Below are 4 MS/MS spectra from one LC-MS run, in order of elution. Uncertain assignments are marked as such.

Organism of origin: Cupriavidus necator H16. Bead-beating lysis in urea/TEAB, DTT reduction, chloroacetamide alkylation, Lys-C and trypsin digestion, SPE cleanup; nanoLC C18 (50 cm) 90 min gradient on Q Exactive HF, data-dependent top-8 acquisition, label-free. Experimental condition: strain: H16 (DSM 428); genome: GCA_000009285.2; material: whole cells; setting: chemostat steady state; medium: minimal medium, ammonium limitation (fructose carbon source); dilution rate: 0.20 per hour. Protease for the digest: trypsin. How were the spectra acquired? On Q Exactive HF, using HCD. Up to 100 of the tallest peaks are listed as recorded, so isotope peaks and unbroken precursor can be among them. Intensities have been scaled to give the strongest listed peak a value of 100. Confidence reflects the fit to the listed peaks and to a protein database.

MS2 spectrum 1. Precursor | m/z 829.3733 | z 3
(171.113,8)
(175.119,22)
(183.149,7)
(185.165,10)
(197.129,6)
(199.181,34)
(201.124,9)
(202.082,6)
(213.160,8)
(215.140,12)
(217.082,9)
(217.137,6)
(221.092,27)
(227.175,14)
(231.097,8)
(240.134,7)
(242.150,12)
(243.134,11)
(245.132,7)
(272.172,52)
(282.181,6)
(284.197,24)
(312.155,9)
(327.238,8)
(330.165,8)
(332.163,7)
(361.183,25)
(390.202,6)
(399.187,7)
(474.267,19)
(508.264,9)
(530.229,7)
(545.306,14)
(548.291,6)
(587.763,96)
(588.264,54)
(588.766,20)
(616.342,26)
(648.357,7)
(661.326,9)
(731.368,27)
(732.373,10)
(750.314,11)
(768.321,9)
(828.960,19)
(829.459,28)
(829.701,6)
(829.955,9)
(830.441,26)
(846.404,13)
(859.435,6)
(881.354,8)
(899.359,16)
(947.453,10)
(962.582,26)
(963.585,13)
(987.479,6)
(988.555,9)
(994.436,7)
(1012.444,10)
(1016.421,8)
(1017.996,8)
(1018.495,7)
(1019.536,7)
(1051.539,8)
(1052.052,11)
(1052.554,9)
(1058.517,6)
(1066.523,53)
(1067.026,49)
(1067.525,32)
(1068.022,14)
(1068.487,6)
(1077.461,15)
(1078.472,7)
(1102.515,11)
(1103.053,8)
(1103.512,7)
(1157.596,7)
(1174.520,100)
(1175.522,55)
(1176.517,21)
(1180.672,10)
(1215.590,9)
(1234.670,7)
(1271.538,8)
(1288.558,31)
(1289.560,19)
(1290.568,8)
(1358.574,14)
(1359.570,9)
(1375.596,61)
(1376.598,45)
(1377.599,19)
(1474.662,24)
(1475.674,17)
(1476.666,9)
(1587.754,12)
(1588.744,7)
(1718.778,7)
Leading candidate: unidentified
Measured neutral mass: 2485.098 Da

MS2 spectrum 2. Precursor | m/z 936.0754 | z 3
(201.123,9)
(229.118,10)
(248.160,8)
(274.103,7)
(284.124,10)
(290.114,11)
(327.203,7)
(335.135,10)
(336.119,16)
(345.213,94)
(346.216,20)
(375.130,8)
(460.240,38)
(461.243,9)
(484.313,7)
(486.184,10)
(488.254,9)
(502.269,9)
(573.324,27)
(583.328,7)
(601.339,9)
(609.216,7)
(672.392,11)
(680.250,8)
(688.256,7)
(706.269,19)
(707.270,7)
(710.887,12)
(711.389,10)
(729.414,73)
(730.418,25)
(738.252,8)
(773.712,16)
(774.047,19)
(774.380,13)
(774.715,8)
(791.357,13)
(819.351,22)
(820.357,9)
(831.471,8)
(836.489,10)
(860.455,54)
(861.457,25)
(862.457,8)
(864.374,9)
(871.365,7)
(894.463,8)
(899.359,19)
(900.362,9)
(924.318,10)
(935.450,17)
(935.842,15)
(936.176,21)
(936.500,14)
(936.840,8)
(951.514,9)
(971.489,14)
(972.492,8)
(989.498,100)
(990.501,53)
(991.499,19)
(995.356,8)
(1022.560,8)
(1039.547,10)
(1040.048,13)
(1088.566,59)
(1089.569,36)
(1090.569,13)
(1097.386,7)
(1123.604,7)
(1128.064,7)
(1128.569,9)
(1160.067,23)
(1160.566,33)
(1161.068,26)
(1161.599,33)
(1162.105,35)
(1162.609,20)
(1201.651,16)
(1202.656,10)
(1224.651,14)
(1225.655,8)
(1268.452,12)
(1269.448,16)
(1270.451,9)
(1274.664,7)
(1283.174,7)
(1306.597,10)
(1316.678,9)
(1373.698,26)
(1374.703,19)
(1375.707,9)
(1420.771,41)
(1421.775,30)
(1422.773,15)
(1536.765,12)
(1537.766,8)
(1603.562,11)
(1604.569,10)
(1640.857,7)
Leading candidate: no reliable match
Measured neutral mass: 2805.204 Da

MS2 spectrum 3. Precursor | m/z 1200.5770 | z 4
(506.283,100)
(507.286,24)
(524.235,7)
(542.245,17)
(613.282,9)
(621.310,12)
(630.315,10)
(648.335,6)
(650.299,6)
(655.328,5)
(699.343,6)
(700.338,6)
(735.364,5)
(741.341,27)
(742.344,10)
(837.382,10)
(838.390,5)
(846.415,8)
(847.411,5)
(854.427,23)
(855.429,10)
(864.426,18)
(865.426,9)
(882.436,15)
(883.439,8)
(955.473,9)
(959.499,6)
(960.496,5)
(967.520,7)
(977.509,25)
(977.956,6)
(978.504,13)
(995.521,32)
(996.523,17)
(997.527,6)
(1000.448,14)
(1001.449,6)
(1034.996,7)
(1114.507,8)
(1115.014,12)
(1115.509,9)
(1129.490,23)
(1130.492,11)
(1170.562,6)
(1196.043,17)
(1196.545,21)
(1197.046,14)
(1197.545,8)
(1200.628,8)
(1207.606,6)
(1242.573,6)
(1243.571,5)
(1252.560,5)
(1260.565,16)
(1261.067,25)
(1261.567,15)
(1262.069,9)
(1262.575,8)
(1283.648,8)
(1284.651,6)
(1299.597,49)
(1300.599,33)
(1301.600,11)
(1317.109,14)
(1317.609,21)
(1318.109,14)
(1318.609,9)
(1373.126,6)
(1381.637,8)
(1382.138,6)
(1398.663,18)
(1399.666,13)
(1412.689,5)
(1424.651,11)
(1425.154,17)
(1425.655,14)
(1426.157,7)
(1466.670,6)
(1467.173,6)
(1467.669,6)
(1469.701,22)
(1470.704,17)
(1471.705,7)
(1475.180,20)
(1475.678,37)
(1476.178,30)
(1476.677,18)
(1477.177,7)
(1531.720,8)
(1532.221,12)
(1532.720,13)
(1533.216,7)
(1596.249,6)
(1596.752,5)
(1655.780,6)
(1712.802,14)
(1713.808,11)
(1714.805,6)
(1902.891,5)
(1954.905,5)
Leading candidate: not identified
Measured neutral mass: 4798.279 Da

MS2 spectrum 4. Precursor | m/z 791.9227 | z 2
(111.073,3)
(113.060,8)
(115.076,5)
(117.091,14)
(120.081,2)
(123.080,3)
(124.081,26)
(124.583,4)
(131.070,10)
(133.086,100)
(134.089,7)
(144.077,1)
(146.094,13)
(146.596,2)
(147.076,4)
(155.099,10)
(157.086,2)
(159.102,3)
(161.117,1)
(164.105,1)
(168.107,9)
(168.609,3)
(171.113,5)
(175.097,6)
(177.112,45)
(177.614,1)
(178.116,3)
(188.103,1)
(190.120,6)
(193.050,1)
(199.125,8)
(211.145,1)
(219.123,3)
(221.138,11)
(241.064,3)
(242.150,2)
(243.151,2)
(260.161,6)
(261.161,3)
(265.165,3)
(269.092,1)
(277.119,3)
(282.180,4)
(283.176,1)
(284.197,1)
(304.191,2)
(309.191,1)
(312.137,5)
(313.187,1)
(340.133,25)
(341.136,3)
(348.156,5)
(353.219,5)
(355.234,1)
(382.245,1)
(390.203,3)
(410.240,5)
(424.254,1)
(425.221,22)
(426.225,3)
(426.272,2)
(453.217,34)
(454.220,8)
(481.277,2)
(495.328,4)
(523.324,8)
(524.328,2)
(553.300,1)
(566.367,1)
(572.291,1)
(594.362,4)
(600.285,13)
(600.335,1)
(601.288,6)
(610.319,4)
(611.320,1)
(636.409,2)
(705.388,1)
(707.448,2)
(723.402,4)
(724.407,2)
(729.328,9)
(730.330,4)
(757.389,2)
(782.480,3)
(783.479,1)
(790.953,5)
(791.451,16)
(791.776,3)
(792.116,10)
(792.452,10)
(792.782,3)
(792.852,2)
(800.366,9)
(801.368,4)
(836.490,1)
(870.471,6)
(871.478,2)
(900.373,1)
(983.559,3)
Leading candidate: not identified
Measured neutral mass: 1581.831 Da